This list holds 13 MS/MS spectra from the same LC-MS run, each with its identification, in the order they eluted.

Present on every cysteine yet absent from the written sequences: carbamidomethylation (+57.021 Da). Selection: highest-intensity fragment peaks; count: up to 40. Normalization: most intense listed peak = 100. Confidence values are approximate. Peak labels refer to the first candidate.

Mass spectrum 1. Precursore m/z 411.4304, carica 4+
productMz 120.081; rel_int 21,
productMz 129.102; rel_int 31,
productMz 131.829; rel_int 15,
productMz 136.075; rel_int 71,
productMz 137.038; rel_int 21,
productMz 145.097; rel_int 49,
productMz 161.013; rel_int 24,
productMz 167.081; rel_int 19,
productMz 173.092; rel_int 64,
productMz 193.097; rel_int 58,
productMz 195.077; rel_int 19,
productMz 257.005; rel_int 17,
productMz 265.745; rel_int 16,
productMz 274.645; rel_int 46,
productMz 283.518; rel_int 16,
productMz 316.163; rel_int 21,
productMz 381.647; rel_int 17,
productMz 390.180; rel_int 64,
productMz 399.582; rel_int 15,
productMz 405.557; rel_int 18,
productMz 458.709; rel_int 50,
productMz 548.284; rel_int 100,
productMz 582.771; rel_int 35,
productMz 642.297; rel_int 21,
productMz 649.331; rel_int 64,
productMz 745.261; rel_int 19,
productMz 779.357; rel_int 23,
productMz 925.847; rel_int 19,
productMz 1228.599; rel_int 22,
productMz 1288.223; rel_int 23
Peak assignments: 642.297 is y(5) | 779.357 is y(6) | 390.180 is y(6)(2+) | 458.709 is y(7)(2+) | 582.771 is y(9)(2+) | 120.081 is imm F | 136.075 is imm Y
Putative IDs:
1. EEGYTFHHNEHSR (90%)
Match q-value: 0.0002

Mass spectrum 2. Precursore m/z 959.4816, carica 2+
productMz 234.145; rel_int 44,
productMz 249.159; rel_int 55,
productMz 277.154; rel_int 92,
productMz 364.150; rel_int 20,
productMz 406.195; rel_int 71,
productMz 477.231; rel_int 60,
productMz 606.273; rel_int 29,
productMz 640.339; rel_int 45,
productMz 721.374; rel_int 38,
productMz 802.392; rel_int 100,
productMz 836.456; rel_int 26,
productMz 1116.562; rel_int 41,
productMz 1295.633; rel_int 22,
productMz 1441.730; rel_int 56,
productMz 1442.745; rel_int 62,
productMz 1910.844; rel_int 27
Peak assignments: 234.145 is y(2) | 606.273 is y(5) | 802.392 is y(7) | 277.154 is b(2) | 406.195 is b(3) | 477.231 is b(4) | 1116.562 is b(10) | 1441.730 is b(13) | 721.374 is b(13)(2+) | 249.159 is a(2) | 364.150 is internal YEA | 640.339 is internal PSKQAQ | 1442.745 is b(13)+i
Putative IDs:
1. IYEAPSKQAQPVENESK (90%)
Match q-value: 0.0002

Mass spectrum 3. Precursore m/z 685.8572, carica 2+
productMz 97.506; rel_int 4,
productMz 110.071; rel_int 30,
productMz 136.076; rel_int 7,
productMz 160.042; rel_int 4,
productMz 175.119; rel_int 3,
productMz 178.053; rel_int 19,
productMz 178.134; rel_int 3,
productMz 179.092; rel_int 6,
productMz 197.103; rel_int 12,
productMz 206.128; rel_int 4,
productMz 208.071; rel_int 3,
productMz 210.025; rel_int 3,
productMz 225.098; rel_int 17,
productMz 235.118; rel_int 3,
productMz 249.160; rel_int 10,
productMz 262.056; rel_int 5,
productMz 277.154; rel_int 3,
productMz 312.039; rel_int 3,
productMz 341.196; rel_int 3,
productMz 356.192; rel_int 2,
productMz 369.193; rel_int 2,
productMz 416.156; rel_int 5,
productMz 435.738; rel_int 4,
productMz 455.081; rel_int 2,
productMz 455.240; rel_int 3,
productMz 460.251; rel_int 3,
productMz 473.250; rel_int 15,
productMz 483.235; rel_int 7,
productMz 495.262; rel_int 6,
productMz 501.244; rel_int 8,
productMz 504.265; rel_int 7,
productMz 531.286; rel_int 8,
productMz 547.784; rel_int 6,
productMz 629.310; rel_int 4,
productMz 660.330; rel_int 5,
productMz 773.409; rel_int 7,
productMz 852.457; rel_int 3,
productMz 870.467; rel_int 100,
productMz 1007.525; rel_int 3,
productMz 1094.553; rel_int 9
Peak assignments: 175.119 is y(1) | 460.251 is y(4) | 531.286 is y(5) | 660.330 is y(6) | 773.409 is y(7) | 870.467 is y(8) | 435.738 is y(8)(2+) | 1007.525 is y(9) | 504.265 is y(9)(2+) | 1094.553 is y(10) | 547.784 is y(10)(2+) | 629.310 is y(11)(2+) | 277.154 is b(2) | 501.244 is b(4) | 356.192 is b(6)(2+) | 852.457 is y(8)-18 | 495.262 is y(9)-18(2+) | 483.235 is b(4)-18 | 249.160 is a(2) | 473.250 is a(4) | 197.103 is internal SH-28 | 225.098 is internal SH | 235.118 is internal HP | 110.071 is imm H | 136.076 is imm Y
Putative IDs:
1. LYSHPLEASPTR (99%)
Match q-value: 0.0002

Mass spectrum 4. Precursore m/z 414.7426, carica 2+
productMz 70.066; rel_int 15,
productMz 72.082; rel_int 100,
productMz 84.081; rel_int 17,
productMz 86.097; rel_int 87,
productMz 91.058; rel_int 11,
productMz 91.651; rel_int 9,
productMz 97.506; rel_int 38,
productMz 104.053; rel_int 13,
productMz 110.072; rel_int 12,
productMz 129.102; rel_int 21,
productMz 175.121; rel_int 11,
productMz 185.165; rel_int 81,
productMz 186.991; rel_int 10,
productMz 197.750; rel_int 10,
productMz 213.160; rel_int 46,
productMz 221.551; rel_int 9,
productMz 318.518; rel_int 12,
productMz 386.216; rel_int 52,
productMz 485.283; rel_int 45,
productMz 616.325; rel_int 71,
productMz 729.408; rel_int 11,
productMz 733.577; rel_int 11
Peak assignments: 175.121 is y(1) | 386.216 is y(4) | 485.283 is y(5) | 616.325 is y(6) | 729.408 is y(7) | 213.160 is b(2) | 185.165 is a(2) | 70.066 is imm P | 72.082 is imm V | 86.097 is imm L/I | 104.053 is imm M
Putative IDs:
1. VLMVGGPR (99%)
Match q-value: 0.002

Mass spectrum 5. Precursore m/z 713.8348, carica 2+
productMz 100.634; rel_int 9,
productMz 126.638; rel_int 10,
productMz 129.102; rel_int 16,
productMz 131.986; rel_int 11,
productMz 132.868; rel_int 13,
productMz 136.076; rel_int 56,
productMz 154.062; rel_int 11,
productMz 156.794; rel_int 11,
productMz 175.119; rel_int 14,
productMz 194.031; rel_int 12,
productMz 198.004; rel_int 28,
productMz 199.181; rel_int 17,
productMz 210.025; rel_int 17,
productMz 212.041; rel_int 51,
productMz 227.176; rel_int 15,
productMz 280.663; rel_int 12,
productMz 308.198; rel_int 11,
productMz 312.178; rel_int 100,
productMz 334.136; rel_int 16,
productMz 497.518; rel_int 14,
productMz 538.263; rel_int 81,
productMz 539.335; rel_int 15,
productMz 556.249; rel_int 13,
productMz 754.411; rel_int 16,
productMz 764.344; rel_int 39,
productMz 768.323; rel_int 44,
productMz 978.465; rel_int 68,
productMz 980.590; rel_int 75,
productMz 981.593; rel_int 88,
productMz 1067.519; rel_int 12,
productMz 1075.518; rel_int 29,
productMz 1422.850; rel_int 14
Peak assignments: 175.119 is y(1) | 312.178 is y(2) | 556.249 is y(4) | 768.323 is y(6) | 978.465 is y(8) | 1075.518 is y(9) | 538.263 is y(9)(2+) | 308.198 is internal PPL | 136.076 is imm Y
Putative IDs:
1. TSYPPLPDEDHR (99%)
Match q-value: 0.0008

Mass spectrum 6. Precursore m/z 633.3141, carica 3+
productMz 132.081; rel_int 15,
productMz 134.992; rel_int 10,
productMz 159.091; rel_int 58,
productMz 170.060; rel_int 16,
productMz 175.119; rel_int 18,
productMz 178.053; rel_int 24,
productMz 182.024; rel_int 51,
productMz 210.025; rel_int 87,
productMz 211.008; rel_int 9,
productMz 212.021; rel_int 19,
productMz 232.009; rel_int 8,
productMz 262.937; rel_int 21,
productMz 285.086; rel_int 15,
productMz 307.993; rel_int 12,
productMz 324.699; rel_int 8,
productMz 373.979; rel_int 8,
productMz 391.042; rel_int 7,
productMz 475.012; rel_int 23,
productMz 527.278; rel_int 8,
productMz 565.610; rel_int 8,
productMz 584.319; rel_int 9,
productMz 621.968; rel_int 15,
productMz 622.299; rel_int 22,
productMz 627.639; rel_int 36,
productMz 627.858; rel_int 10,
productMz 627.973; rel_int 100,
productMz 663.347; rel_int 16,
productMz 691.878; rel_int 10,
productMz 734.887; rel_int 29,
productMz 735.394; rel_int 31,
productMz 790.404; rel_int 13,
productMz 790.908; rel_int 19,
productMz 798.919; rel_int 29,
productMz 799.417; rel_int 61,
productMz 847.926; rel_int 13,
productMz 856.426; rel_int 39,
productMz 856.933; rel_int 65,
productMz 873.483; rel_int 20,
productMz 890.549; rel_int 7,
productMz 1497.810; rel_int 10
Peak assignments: 175.119 is y(1) | 663.347 is y(5) | 873.483 is y(7) | 734.887 is y(12)(2+) | 798.919 is y(13)(2+) | 856.426 is y(14)(2+) | 790.404 is y(13)-17(2+) | 847.926 is y(14)-17(2+) | 627.639 is prec-17(3+) | 159.091 is imm W | 735.394 is y(12)(2+)+i | 790.908 is y(13)-17(2+)+i | 856.933 is y(14)(2+)+i
Putative IDs:
1. WDQSQSHRPLPYVER (90%)
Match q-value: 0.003

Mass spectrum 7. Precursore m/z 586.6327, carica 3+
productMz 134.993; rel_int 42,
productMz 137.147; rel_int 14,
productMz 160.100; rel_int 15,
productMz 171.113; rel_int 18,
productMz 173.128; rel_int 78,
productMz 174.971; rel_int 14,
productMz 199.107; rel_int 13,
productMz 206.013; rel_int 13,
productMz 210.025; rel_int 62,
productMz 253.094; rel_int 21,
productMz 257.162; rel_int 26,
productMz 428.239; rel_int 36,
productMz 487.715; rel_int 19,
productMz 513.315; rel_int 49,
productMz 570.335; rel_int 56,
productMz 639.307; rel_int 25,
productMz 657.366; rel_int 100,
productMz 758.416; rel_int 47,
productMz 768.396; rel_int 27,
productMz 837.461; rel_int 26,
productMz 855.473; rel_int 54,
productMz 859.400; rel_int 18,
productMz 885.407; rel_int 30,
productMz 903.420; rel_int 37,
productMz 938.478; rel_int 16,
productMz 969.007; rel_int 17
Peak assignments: 513.315 is y(4) | 257.162 is y(4)(2+) | 570.335 is y(5) | 657.366 is y(6) | 758.416 is y(7) | 855.473 is y(8) | 428.239 is y(8)(2+) | 639.307 is b(6) | 903.420 is b(8) | 837.461 is y(8)-18 | 885.407 is b(8)-18 | 173.128 is a(2) | 171.113 is internal TP-28 | 199.107 is internal TP | 253.094 is internal DH
Putative IDs:
1. SIVDHSYTPTSGPLQR (90%)
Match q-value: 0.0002

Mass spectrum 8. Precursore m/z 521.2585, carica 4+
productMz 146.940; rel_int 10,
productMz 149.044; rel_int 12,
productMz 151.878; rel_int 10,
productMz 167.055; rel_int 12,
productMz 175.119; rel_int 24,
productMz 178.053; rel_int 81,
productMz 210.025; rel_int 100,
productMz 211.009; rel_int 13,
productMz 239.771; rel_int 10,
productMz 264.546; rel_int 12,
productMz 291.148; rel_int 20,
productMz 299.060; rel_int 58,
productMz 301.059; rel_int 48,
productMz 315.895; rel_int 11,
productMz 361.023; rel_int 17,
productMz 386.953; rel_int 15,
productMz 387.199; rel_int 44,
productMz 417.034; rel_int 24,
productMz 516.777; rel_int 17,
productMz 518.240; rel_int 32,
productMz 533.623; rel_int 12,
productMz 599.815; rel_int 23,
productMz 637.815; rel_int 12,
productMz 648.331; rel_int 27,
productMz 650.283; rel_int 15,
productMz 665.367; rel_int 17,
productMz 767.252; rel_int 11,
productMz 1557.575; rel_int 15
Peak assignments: 175.119 is y(1) | 387.199 is y(3) | 518.240 is y(4) | 599.815 is y(11)(2+) | 650.283 is b(6)
Putative IDs:
1. KGMMAMHPPGKDGLLMPDR (90%)
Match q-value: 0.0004

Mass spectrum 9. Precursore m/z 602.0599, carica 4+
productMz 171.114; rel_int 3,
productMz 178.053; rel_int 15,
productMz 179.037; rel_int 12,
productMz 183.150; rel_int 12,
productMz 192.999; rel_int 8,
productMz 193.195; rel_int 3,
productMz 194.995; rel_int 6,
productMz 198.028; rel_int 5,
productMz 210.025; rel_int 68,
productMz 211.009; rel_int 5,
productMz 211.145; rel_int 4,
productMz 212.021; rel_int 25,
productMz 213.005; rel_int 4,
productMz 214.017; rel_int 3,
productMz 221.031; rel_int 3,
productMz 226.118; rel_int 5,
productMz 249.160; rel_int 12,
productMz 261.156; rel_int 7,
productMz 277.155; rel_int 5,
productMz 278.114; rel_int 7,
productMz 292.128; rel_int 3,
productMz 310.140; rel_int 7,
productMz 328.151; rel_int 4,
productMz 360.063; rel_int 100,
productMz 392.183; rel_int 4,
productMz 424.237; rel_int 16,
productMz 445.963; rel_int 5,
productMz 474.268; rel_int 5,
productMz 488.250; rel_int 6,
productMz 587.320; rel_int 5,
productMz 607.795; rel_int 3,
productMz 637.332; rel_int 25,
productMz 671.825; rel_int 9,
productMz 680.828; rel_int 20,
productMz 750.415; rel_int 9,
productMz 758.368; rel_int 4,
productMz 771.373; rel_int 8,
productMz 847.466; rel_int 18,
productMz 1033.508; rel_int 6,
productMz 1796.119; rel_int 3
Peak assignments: 261.156 is y(2) | 474.268 is y(4) | 637.332 is y(5) | 750.415 is y(6) | 847.466 is y(7) | 424.237 is y(7)(2+) | 277.155 is b(2) | 392.183 is b(3) | 1033.508 is b(8) | 680.828 is b(11)(2+) | 607.795 is b(10)-17(2+) | 671.825 is b(11)-18(2+) | 771.373 is b(13)-17(2+) | 249.160 is a(2) | 310.140 is internal PTE-18 | 328.151 is internal PTE | 488.250 is internal PIYN | 587.320 is internal PIYNV
Putative IDs:
1. YLDKQFTHPTEPTPIYNVNK (90%)
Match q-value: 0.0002

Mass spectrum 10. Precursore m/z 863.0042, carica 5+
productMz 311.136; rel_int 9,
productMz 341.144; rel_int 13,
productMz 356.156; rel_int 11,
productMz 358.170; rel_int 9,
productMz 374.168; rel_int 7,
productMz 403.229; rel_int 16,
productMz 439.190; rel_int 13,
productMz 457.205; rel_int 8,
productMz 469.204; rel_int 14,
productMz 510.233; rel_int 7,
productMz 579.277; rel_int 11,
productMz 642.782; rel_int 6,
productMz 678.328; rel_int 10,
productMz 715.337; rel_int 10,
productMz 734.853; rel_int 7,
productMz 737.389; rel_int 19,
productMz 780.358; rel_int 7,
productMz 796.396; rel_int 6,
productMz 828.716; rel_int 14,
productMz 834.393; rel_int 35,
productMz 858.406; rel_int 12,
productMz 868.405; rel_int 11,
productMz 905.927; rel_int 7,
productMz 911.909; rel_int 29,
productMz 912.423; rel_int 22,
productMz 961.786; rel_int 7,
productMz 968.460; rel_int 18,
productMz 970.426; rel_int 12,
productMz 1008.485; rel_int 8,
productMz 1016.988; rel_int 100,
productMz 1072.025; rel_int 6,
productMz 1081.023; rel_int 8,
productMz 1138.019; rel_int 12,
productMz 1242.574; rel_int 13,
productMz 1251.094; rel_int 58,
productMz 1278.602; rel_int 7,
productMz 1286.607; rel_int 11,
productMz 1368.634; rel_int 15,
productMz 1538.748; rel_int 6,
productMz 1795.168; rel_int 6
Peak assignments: 403.229 is y(3) | 970.426 is y(8) | 868.405 is y(14)(2+) | 579.277 is y(14)(3+) | 911.909 is y(15)(2+) | 968.460 is y(16)(2+) | 1016.988 is y(17)(2+) | 678.328 is y(17)(3+) | 1081.023 is y(18)(2+) | 1138.019 is y(19)(2+) | 1251.094 is y(21)(2+) | 834.393 is y(21)(3+) | 1286.607 is y(22)(2+) | 912.423 is y(23)(3+) | 374.168 is b(5) | 715.337 is b(14)(2+) | 905.927 is b(17)(2+) | 1008.485 is y(17)-17(2+) | 1072.025 is y(18)-18(2+) | 1242.574 is y(21)-17(2+) | 356.156 is b(5)-18 | 457.205 is b(6)-18 | 642.782 is b(13)-17(2+) | 780.358 is b(15)-17(2+) | 341.144 is internal PEN | 469.204 is internal PENQ | 510.233 is internal QFYA
Putative IDs:
1. GGSATTAEQKQQNQFYAPENQPISMHRNNISYMADVER (90%)
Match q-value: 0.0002

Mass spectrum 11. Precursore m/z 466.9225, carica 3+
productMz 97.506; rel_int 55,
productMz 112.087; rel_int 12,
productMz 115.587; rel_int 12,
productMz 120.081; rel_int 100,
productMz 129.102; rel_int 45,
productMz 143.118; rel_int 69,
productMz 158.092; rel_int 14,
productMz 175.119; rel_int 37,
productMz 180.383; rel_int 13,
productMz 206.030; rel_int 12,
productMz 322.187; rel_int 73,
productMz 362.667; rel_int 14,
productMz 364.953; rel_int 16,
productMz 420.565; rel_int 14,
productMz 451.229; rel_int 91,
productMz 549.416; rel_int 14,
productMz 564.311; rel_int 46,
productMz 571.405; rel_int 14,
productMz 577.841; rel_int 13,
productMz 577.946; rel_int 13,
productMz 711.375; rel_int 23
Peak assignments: 175.119 is y(1) | 322.187 is y(2) | 451.229 is y(3) | 564.311 is y(4) | 711.375 is y(5) | 158.092 is y(1)-17 | 143.118 is a(2) | 112.087 is imm R-17 | 120.081 is imm F
Putative IDs:
1. AVKQFNFIEFR (99%)
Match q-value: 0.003

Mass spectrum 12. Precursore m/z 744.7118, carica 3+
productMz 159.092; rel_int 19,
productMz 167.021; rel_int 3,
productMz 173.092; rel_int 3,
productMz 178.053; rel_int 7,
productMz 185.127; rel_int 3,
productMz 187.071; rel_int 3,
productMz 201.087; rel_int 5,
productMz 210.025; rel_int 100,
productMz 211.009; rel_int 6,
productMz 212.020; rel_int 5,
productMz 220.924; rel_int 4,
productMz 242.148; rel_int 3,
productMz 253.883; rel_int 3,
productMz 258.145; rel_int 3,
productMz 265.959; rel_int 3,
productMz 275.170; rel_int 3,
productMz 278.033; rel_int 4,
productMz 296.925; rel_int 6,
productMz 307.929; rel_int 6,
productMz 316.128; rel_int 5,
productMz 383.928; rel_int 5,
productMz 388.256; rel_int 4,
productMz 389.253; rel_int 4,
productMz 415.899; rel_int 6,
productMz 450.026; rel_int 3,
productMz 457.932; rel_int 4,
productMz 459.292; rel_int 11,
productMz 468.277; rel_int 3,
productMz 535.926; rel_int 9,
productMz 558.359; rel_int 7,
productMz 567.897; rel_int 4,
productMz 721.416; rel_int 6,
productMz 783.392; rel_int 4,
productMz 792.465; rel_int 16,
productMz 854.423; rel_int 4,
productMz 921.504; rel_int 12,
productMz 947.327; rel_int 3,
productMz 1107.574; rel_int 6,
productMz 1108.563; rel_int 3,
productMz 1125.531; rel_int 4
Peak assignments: 275.170 is y(2) | 388.256 is y(3) | 459.292 is y(4) | 558.359 is y(5) | 721.416 is y(6) | 792.465 is y(7) | 921.504 is y(8) | 1107.574 is y(9) | 201.087 is b(2) | 1125.531 is b(12) | 258.145 is y(2)-17 | 173.092 is a(2) | 468.277 is internal PLTGV | 159.092 is imm W
Putative IDs:
1. EAAPLTGVEGEAWEAYVALQK (90%)
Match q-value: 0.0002

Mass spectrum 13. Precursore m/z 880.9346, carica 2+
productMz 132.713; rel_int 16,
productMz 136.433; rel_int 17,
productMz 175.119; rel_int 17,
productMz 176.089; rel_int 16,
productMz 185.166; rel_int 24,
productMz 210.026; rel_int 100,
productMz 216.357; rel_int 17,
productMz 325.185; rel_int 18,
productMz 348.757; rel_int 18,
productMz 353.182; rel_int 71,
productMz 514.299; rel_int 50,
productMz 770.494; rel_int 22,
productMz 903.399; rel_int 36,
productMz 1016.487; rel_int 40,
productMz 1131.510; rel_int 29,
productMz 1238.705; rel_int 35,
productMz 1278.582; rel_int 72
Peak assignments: 175.119 is y(1) | 514.299 is y(4) | 903.399 is y(7) | 1016.487 is y(8) | 1131.510 is y(9) | 1278.582 is y(10) | 353.182 is b(3)-17
Putative IDs:
1. QQLIFDLCNDPELR (90%)
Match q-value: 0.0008

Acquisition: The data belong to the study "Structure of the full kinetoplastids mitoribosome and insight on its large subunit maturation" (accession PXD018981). Species in the dataset: Leishmania tarentolae and Trypanosoma cruzi cruzi. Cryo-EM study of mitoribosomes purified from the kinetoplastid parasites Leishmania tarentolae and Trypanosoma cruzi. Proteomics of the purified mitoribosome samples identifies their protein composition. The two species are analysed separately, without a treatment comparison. The peptides come from proteins digested with trypsin. Instrument = Q Exactive.